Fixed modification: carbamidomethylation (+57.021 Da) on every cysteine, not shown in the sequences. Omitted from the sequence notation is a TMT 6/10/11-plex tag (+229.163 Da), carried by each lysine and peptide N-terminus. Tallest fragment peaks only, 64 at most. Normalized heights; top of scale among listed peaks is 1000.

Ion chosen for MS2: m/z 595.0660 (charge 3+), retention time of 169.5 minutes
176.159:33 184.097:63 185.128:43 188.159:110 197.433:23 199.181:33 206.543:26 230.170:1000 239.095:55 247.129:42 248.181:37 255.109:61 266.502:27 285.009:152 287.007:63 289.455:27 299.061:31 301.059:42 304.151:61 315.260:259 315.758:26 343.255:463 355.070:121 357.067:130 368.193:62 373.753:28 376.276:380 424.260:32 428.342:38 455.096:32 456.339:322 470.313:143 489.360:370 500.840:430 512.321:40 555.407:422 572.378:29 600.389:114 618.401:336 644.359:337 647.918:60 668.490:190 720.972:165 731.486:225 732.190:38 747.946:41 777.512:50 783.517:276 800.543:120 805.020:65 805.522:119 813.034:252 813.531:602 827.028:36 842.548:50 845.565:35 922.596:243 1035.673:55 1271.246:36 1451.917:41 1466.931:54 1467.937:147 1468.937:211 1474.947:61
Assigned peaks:
  376.276 y1
  489.360 y2
  618.401 y3
  731.486 y4
  500.840 y6^2
  720.972 y10^2
  343.255 b1
  456.339 b2
  555.407 b3
  668.490 b4
  783.517 b5
  470.313 b6^2
  647.918 b9^2
  600.389 y3-H2O
  922.596 b6-NH3
  1035.673 b7-NH3
  315.260 a1
  428.342 a2
  512.321 int(RLIE)
  230.170 whole tag
Putative IDs: {"LIVLDRLIELK": "high"}
Modified residues: only the fixed ones
Calculated mass: 1782.1748 Da
Mass error: +0.7 ppm
Cleavages seen: 10 of 10
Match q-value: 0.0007
Protein: Coatomer subunit beta (COPB1, P53618)
Protein's organism: Homo sapiens
Observed mass: 1782.176 Da

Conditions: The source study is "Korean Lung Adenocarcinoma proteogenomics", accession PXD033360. Sampled organism(s): Homo sapiens. Experimental condition: material: lung tissue; clinical group: never-smoker lung adenocarcinoma without EGFR or ALK alteration; extract: tryptic peptides, high-pH reversed-phase fraction, global proteome; fraction: 6. Digest: trypsin. Precursors were fragmented using HCD; instrument: Q Exactive.